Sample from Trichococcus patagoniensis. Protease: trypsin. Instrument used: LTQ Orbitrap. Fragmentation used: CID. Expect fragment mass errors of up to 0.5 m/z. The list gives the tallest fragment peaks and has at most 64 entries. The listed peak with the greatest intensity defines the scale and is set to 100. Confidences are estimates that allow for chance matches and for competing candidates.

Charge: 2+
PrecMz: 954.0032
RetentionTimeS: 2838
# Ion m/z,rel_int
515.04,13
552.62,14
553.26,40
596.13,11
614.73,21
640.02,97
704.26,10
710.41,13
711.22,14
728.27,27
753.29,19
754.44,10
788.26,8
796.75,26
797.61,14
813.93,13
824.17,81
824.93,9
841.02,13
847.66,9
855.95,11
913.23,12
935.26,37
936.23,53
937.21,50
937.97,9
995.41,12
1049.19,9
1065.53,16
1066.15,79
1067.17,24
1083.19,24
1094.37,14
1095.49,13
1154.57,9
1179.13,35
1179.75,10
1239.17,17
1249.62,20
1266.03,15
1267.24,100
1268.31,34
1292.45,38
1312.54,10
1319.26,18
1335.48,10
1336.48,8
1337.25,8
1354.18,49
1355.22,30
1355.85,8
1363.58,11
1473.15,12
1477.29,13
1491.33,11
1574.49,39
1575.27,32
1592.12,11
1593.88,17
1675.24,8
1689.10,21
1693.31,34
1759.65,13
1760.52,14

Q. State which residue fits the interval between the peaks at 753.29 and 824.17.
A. For a gap of 70.88, the match is alanine (A), with residue mass 71.04.

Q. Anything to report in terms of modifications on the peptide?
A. None to report.

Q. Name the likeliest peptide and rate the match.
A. NVTDNALLLEAISGYDAK (99%)

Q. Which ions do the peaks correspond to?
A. b12 1267.24 | y6 640.02 | y8 824.17 | y10 1066.15 | b9-H2O or y9-NH3 936.23 | y5 553.26 | b15 1574.49 | y12 1292.45 | y11 1179.13 | b12 M+1 1268.31 | b7 728.27 | y15^2 796.75 | b10 1083.19 | y10 M+1 1067.17 | y7 753.29 | b7-NH3 711.22 | b8 841.02 | y13 1363.58 | y7 M+1 754.44 | y10-NH3 1049.19